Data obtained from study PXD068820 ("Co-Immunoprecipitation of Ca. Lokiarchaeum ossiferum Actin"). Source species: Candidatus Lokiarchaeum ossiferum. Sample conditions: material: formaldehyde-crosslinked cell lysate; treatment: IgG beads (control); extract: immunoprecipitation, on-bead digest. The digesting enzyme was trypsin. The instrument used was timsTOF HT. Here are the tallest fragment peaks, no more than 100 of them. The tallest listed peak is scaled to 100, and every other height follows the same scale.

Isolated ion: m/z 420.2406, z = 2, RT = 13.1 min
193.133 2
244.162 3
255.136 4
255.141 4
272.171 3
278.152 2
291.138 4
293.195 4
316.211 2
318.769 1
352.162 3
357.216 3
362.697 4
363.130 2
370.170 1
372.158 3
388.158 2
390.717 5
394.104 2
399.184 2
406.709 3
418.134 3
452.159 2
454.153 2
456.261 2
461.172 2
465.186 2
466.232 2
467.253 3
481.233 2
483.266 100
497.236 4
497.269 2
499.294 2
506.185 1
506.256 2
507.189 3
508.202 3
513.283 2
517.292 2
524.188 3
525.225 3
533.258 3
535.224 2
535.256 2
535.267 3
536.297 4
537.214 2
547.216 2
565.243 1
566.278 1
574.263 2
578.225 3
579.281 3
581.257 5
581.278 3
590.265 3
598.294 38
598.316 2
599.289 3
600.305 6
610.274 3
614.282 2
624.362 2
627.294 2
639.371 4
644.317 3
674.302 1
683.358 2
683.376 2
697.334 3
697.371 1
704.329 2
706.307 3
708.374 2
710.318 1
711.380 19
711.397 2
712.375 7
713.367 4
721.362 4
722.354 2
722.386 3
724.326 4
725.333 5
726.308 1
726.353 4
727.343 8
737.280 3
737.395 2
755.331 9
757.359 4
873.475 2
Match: KLDPNPR
Confidence: leaning
Not ruled out: nothing close
Measured neutral mass: 838.467 Da
Interpreted peaks: 255.141 y2-NH3; 272.171 y2; 291.138 y5-NH3^2; 357.216 b3; 466.232 y4-NH3; 483.266 y4; 581.278 y5-NH3; 598.294 y5; 711.380 y6